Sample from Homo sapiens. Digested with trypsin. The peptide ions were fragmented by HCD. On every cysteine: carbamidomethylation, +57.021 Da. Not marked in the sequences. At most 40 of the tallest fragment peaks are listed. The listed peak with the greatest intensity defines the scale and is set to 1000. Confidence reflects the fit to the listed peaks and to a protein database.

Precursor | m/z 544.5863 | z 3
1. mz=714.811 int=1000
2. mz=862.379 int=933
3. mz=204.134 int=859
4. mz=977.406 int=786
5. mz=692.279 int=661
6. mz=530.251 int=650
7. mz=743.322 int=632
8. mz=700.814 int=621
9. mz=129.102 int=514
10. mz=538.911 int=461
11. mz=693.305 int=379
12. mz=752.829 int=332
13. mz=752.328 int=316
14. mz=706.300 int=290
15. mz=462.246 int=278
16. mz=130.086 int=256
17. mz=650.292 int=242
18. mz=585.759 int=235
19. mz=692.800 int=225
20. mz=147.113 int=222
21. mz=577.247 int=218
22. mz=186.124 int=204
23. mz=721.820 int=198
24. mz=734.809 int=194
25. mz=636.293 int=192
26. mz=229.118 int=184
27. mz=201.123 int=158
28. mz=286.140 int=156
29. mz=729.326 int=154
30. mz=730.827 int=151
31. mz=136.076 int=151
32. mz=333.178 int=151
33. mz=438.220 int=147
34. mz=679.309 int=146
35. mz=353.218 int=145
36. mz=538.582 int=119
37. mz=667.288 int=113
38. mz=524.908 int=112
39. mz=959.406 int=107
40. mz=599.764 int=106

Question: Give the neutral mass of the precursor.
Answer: By the relation M = (m/z − 1.00728) × 3, M is 1630.737 Da.

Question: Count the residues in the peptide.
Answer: Residues: 12.

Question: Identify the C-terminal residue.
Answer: Lysine [K].

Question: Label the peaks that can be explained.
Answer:
147.113: y1 +K
204.134: y2 +G
333.178: y3 +E
585.759: y9^2+
667.288: y10^2+ +Y
462.246: b3 +(+43.01)-RVY
438.220: b6^2+ +PCR
599.764: b8^2+ +YC
650.292: b9^2+ +T
714.811: b10^2+ +E
743.322: b11^2+ +G
129.102: y1-18
130.086: y1-17
186.124: y2-18
577.247: y9-17^2+
706.300: b10-17^2+
734.809: b11-17^2+
538.582: p-18^3+
538.911: p-17^3+
136.076: imm. Y

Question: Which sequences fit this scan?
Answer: (+43.01)-RVYPCRYCTEGK
Estimated probability: 99%

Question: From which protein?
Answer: Zinc finger protein 687 (ZNF687, Q8N1G0), residues 1021 to 1032.

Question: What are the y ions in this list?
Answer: y1, y2, y3, y9 and y10.

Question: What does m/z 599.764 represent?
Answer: m/z 599.764 corresponds to b8^2+, i.e. the first 8 residues (RVYPCRYC), charge 2+.